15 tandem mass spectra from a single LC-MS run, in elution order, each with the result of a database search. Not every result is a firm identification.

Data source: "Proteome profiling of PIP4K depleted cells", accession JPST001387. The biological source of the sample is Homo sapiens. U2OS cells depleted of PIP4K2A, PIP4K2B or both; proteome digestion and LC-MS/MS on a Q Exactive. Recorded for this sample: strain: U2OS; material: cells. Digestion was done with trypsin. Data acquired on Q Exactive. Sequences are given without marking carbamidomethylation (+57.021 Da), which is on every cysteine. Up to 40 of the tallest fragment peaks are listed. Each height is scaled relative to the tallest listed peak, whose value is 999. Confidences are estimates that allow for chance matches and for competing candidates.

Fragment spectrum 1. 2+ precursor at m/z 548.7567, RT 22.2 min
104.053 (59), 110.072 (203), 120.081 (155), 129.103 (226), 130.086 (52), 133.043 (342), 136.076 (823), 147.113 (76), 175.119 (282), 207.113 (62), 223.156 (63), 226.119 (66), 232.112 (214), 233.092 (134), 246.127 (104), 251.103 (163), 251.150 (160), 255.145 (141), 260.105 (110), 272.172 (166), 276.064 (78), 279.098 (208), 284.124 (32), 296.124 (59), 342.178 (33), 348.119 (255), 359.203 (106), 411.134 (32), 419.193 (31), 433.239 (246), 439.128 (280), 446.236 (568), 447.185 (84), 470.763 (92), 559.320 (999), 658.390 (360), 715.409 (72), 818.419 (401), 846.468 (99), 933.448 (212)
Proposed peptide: YDCVISSPR (secure, 99%)
Fragment assignments:
104.053 59 ?
110.072 203 ?
120.081 155 ?
129.103 226 ?
130.086 52 ?
133.043 342 imm(C(cam))
136.076 823 imm(Y)
147.113 76 ?
175.119 282 y1
207.113 62 ?
223.156 63 ?
226.119 66 ?
232.112 214 internal CV-28
233.092 134 ?
246.127 104 ?
251.103 163 a2
251.150 160 ?
255.145 141 y2-17
260.105 110 internal CV
272.172 166 y2
276.064 78 internal DC
279.098 208 b2
284.124 32 ?
296.124 59 ?
342.178 33 y3-17
348.119 255 ?
359.203 106 y3
411.134 32 a3
419.193 31 ?
433.239 246 ?
439.128 280 b3
446.236 568 y4
447.185 84 ?
470.763 92 ?
559.320 999 y5
658.390 360 y6
715.409 72 ?
818.419 401 y7
846.468 99 ?
933.448 212 y8

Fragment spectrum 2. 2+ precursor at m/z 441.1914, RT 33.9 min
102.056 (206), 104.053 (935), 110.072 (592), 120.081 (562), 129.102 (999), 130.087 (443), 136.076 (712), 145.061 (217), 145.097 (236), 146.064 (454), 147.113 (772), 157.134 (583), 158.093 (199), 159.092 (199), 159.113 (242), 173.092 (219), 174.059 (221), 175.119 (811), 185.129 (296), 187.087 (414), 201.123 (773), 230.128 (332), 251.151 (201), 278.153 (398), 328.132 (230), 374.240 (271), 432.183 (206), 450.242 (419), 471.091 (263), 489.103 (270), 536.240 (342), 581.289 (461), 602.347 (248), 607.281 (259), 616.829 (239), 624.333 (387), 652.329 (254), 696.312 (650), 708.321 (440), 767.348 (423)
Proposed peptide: (ac)-MTAEEMK (secure, 99%)
Fragment assignments:
102.056 206 imm(E)
104.053 935 imm(M)
110.072 592 ?
120.081 562 ?
129.102 999 y1-18
130.087 443 y1-17
136.076 712 ?
145.061 217 ?
145.097 236 ?
146.064 454 a1
147.113 772 y1
157.134 583 ?
158.093 199 ?
159.092 199 ?
159.113 242 ?
173.092 219 ?
174.059 221 b1
175.119 811 ?
185.129 296 ?
187.087 414 ?
201.123 773 ?
230.128 332 ?
251.151 201 ?
278.153 398 y2
328.132 230 b3-18
374.240 271 ?
432.183 206 precursor-18^2
450.242 419 ?
471.091 263 ?
489.103 270 ?
536.240 342 y4
581.289 461 ?
602.347 248 ?
607.281 259 y5
616.829 239 ?
624.333 387 ?
652.329 254 ?
696.312 650 ?
708.321 440 y6
767.348 423 ?

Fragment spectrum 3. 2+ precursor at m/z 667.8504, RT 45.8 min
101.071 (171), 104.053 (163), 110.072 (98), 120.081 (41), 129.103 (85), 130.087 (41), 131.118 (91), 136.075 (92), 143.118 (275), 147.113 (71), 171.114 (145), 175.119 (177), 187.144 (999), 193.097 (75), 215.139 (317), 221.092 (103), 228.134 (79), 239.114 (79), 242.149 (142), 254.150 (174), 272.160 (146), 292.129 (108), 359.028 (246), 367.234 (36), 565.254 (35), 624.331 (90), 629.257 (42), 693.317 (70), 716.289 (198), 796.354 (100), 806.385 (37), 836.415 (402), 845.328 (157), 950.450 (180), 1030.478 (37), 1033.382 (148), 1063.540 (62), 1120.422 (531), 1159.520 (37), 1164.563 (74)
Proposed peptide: AVTLNPDNSYIK (secure, 99%)
Fragment assignments:
101.071 171 ?
104.053 163 ?
110.072 98 ?
120.081 41 ?
129.103 85 y1-18
130.087 41 y1-17
131.118 91 ?
136.075 92 imm(Y)
143.118 275 a2
147.113 71 y1
171.114 145 b2
175.119 177 ?
187.144 999 ?
193.097 75 ?
215.139 317 ?
221.092 103 ?
228.134 79 ?
239.114 79 ?
242.149 142 ?
254.150 174 b3-18
272.160 146 b3
292.129 108 ?
359.028 246 ?
367.234 36 b4-18
565.254 35 ?
624.331 90 y5
629.257 42 ?
693.317 70 ?
716.289 198 ?
796.354 100 ?
806.385 37 ?
836.415 402 y7
845.328 157 ?
950.450 180 y8
1030.478 37 ?
1033.382 148 ?
1063.540 62 y9
1120.422 531 ?
1159.520 37 ?
1164.563 74 ?

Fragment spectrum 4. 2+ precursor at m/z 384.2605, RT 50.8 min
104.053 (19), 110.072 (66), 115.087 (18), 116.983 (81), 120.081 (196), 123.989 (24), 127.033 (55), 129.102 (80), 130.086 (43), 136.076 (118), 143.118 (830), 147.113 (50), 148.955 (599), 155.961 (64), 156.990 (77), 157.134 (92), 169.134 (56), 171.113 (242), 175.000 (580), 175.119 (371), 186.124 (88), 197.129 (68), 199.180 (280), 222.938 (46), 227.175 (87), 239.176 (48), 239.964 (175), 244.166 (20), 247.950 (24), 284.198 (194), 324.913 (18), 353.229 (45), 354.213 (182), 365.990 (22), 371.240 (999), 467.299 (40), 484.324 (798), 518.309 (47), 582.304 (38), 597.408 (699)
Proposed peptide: GLILPVR (secure, 98%)
Fragment assignments:
104.053 19 ?
110.072 66 ?
115.087 18 ?
116.983 81 ?
120.081 196 ?
123.989 24 ?
127.033 55 ?
129.102 80 ?
130.086 43 ?
136.076 118 ?
143.118 830 a2
147.113 50 ?
148.955 599 ?
155.961 64 ?
156.990 77 ?
157.134 92 ?
169.134 56 internal PV-28
171.113 242 b2
175.000 580 ?
175.119 371 y1
186.124 88 ?
197.129 68 internal PV
199.180 280 internal LI-28
222.938 46 ?
227.175 87 internal LI
239.176 48 ?
239.964 175 ?
244.166 20 ?
247.950 24 ?
284.198 194 b3
324.913 18 ?
353.229 45 y3-18
354.213 182 y3-17
365.990 22 ?
371.240 999 y3
467.299 40 y4-17
484.324 798 y4
518.309 47 ?
582.304 38 ?
597.408 699 y5

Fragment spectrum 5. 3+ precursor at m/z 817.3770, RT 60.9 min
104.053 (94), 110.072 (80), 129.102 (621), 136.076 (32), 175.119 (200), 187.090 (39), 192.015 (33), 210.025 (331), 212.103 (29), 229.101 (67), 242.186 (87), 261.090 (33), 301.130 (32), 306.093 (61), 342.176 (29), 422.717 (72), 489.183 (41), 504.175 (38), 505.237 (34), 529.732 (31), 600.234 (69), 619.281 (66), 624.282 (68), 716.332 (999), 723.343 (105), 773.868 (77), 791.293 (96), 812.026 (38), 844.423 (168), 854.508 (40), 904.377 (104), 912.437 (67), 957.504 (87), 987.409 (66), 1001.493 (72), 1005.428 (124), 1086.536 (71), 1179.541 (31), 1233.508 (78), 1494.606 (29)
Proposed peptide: ICANHYITPM(ox)M(ox)ELKPNAGSDR (probable, 90%)
Fragment assignments:
104.053 94 imm(M)
110.072 80 imm(H)
129.102 621 ?
136.076 32 imm(Y)
175.119 200 y1
187.090 39 ?
192.015 33 ?
210.025 331 ?
212.103 29 internal PN
229.101 67 ?
242.186 87 internal LK
261.090 33 ?
301.130 32 internal HY
306.093 61 ?
342.176 29 ?
422.717 72 y8^2
489.183 41 ?
504.175 38 ?
505.237 34 y5
529.732 31 ?
600.234 69 ?
619.281 66 y6
624.282 68 ?
716.332 999 y7
723.343 105 ?
773.868 77 ?
791.293 96 ?
812.026 38 ?
844.423 168 y8
854.508 40 ?
904.377 104 ?
912.437 67 ?
957.504 87 y9
987.409 66 ?
1001.493 72 ?
1005.428 124 ?
1086.536 71 y10
1179.541 31 ?
1233.508 78 ?
1494.606 29 ?

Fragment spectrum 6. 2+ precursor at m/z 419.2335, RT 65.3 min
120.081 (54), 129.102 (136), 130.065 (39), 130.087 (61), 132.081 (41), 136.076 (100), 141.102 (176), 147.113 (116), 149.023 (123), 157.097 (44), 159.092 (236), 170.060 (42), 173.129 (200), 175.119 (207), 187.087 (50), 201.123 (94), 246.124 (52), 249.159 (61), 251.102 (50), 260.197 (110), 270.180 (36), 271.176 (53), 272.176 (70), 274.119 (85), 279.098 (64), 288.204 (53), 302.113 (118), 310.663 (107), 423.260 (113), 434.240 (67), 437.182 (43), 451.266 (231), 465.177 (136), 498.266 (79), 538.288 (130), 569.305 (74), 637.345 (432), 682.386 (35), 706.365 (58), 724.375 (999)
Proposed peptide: LSRGNYK (favoured, 80%); else none of these (outside chance, 20%)
Fragment assignments:
120.081 54 ?
129.102 136 y1-18
130.065 39 ?
130.087 61 y1-17
132.081 41 ?
136.076 100 imm(Y)
141.102 176 ?
147.113 116 y1
149.023 123 ?
157.097 44 ?
159.092 236 ?
170.060 42 ?
173.129 200 a2
175.119 207 ?
187.087 50 ?
201.123 94 b2
246.124 52 ?
249.159 61 ?
251.102 50 ?
260.197 110 ?
270.180 36 ?
271.176 53 ?
272.176 70 ?
274.119 85 ?
279.098 64 ?
288.204 53 ?
302.113 118 ?
310.663 107 y5-17^2
423.260 113 ?
434.240 67 ?
437.182 43 ?
451.266 231 ?
465.177 136 ?
498.266 79 ?
538.288 130 ?
569.305 74 ?
637.345 432 y5
682.386 35 ?
706.365 58 y6-18
724.375 999 y6

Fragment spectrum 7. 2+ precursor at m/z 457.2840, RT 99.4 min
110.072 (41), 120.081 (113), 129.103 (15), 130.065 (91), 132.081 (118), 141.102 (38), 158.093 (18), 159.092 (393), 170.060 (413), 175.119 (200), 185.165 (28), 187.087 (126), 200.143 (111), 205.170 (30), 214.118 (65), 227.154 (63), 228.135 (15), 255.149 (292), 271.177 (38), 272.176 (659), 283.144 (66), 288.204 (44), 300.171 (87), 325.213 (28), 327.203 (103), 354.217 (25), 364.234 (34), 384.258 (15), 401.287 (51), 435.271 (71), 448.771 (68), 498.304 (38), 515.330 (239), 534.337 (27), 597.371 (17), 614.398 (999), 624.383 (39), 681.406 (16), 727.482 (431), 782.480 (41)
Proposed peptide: WIVNLIR (secure, 99%)
Fragment assignments:
110.072 41 ?
120.081 113 ?
129.103 15 ?
130.065 91 ?
132.081 118 ?
141.102 38 ?
158.093 18 y1-17
159.092 393 imm(W)
170.060 413 ?
175.119 200 y1
185.165 28 ?
187.087 126 ?
200.143 111 ?
205.170 30 ?
214.118 65 internal VN
227.154 63 ?
228.135 15 internal NL
255.149 292 ?
271.177 38 y2-17
272.176 659 a2
283.144 66 ?
288.204 44 y2
300.171 87 b2
325.213 28 ?
327.203 103 internal IVN
354.217 25 ?
364.234 34 ?
384.258 15 y3-17
401.287 51 y3
435.271 71 ?
448.771 68 precursor-17^2
498.304 38 y4-17
515.330 239 y4
534.337 27 ?
597.371 17 y5-17
614.398 999 y5
624.383 39 ?
681.406 16 ?
727.482 431 y6
782.480 41 ?

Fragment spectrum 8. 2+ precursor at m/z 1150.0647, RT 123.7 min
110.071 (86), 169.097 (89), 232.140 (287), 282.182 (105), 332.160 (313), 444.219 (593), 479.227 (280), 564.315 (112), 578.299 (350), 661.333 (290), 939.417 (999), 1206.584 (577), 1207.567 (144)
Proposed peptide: IPAYFVTVSDPAVPPGEDPDGR (uncertain, 60%); else none of these (uncertain, 40%)
Fragment assignments:
110.071 86 ?
169.097 89 internal PA
232.140 287 y2
282.182 105 b3
332.160 313 internal PAY
444.219 593 y4
479.227 280 internal PAYF
564.315 112 ?
578.299 350 internal PAYFV
661.333 290 ?
939.417 999 y9
1206.584 577 y12
1207.567 144 ?

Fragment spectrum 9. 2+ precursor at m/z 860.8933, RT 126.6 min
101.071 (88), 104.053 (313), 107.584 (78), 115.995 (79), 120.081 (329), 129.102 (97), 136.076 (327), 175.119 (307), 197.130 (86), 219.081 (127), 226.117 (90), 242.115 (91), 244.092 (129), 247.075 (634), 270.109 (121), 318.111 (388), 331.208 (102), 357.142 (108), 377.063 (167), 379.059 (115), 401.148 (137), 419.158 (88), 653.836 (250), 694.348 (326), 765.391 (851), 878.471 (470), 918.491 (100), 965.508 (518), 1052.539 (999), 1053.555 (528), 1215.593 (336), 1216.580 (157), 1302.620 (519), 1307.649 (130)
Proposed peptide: MDATSYSSIASEFGVR (secure, 99%)
Fragment assignments:
101.071 88 ?
104.053 313 imm(M)
107.584 78 ?
115.995 79 ?
120.081 329 imm(F)
129.102 97 ?
136.076 327 imm(Y)
175.119 307 y1
197.130 86 ?
219.081 127 a2
226.117 90 ?
242.115 91 ?
244.092 129 ?
247.075 634 b2
270.109 121 ?
318.111 388 b3
331.208 102 y3
357.142 108 ?
377.063 167 ?
379.059 115 ?
401.148 137 b4-18
419.158 88 b4
653.836 250 ?
694.348 326 y6
765.391 851 y7
878.471 470 y8
918.491 100 ?
965.508 518 y9
1052.539 999 y10
1053.555 528 ?
1215.593 336 y11
1216.580 157 ?
1302.620 519 y12
1307.649 130 ?

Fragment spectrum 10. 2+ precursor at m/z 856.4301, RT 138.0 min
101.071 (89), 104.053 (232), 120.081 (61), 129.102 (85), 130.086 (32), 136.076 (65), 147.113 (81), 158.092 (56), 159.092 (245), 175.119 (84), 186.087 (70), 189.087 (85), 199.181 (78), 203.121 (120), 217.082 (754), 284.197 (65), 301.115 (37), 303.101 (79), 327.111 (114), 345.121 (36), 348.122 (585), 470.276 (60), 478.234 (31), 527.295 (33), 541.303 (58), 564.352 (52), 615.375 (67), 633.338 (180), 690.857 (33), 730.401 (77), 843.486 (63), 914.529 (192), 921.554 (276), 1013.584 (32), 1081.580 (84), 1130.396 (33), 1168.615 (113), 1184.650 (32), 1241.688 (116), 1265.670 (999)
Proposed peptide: SEMVPSCPFIYIIR (secure, 99%)
Fragment assignments:
101.071 89 ?
104.053 232 imm(M)
120.081 61 imm(F)
129.102 85 ?
130.086 32 ?
136.076 65 imm(Y)
147.113 81 ?
158.092 56 y1-17
159.092 245 ?
175.119 84 y1
186.087 70 ?
189.087 85 a2
199.181 78 ?
203.121 120 ?
217.082 754 b2
284.197 65 ?
301.115 37 ?
303.101 79 ?
327.111 114 internal PSC-18
345.121 36 internal PSC
348.122 585 b3
470.276 60 ?
478.234 31 ?
527.295 33 ?
541.303 58 ?
564.352 52 y4
615.375 67 ?
633.338 180 y10^2
690.857 33 ?
730.401 77 ?
843.486 63 ?
914.529 192 ?
921.554 276 y7
1013.584 32 ?
1081.580 84 y8
1130.396 33 ?
1168.615 113 y9
1184.650 32 ?
1241.688 116 ?
1265.670 999 y10

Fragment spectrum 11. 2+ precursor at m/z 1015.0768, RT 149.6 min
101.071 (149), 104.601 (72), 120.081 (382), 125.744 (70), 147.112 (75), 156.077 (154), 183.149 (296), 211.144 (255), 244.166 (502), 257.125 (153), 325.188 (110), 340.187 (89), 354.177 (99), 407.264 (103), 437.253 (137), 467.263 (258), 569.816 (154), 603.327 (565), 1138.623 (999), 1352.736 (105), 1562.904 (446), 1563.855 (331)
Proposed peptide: AGQPLPLTLPPELVPPSFR (probable, 90%)
Fragment assignments:
101.071 149 a2
104.601 72 ?
120.081 382 imm(F)
125.744 70 ?
147.112 75 ?
156.077 154 ?
183.149 296 internal PL-28
211.144 255 internal PL
244.166 502 ?
257.125 153 b3
325.188 110 ?
340.187 89 internal PEL
354.177 99 b4
407.264 103 internal LVPP
437.253 137 ?
467.263 258 b5
569.816 154 y10^2
603.327 565 y5
1138.623 999 y10
1352.736 105 y12
1562.904 446 y14
1563.855 331 ?

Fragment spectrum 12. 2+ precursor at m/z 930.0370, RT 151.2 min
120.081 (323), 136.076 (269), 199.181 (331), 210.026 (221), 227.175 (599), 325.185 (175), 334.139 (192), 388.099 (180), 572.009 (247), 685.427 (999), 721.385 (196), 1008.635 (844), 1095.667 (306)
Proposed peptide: LLFGEGFSPLLPVQTIK (probable, 90%)
Fragment assignments:
120.081 323 imm(F)
136.076 269 ?
199.181 331 a2
210.026 221 ?
227.175 599 b2
325.185 175 internal PVQ
334.139 192 internal FGE
388.099 180 ?
572.009 247 ?
685.427 999 y6
721.385 196 ?
1008.635 844 y9
1095.667 306 y10

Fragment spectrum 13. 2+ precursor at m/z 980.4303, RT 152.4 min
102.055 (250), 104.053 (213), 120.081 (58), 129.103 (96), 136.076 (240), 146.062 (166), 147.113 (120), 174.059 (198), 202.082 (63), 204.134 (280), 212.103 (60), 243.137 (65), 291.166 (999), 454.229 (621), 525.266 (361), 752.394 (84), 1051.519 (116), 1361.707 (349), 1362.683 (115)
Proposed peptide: (ac)-EGCVSNLM(ox)VCNLAYSGK (probable, 90%)
Fragment assignments:
102.055 250 imm(E)
104.053 213 imm(M)
120.081 58 ?
129.103 96 y1-18
136.076 240 imm(Y)
146.062 166 ?
147.113 120 y1
174.059 198 ?
202.082 63 internal SN
204.134 280 y2
212.103 60 ?
243.137 65 ?
291.166 999 y3
454.229 621 y4
525.266 361 y5
752.394 84 y7
1051.519 116 ?
1361.707 349 ?
1362.683 115 ?

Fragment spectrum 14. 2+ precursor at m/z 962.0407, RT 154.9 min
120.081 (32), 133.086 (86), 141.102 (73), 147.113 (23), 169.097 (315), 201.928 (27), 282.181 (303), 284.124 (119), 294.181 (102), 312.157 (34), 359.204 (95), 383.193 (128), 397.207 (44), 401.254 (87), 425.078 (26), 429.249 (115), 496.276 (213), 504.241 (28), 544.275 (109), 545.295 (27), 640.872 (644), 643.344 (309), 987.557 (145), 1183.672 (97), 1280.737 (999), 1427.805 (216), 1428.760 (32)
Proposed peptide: VDPALFPPVPLFTAVPSR (probable, 90%)
Fragment assignments:
120.081 32 imm(F)
133.086 86 ?
141.102 73 internal PA-28
147.113 23 ?
169.097 315 internal PA
201.928 27 ?
282.181 303 internal PAL
284.124 119 internal DPA
294.181 102 internal PPV
312.157 34 b3
359.204 95 y3
383.193 128 b4
397.207 44 internal DPAL
401.254 87 ?
425.078 26 ?
429.249 115 internal PALF
496.276 213 b5
504.241 28 ?
544.275 109 ?
545.295 27 ?
640.872 644 y12^2
643.344 309 b6
987.557 145 y9
1183.672 97 ?
1280.737 999 y12
1427.805 216 y13
1428.760 32 ?

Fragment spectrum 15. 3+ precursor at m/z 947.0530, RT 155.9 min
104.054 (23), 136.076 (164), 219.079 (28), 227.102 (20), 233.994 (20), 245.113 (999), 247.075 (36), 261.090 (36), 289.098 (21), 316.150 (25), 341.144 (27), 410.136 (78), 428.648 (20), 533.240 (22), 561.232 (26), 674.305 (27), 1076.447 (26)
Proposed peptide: DMYMESEGGDGYLAPENGYLMEAAPE (uncertain, 60%); else none of these (uncertain, 40%)
Fragment assignments:
104.054 23 imm(M)
136.076 164 imm(Y)
219.079 28 a2
227.102 20 y2-18
233.994 20 ?
245.113 999 y2
247.075 36 b2
261.090 36 internal ME
289.098 21 ?
316.150 25 y3
341.144 27 internal PEN
410.136 78 b3
428.648 20 ?
533.240 22 ?
561.232 26 internal PENGY
674.305 27 ?
1076.447 26 ?